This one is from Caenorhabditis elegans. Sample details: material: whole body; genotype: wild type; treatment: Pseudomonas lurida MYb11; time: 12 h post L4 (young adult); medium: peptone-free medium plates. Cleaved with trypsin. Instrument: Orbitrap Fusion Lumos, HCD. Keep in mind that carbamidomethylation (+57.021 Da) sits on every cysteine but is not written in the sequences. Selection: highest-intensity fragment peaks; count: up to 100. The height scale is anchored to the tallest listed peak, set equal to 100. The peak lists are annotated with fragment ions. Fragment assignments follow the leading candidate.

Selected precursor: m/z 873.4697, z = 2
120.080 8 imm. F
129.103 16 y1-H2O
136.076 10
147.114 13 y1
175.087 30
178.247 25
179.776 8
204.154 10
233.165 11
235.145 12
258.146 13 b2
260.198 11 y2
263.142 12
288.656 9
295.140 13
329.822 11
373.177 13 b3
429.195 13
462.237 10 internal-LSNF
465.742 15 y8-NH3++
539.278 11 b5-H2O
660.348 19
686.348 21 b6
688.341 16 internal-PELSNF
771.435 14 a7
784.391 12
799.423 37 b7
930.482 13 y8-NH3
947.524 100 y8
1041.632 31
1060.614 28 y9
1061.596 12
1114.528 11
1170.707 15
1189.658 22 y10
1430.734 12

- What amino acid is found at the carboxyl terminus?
  The residue is lysine (K).

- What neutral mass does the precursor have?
  Take the m/z, subtract 1.00728, multiply what remains by 2, and you get 1744.925 Da.

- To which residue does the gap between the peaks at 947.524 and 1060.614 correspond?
  A difference of 113.090 is observed; it matches leucine or isoleucine (L/I), residue mass 113.084.

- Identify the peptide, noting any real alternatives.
  KEDALEIPELSNFLK
Reliability: very high, 99%

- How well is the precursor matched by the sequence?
  Taking 873.4696 as the calculated m/z, the error equals +0.1 ppm.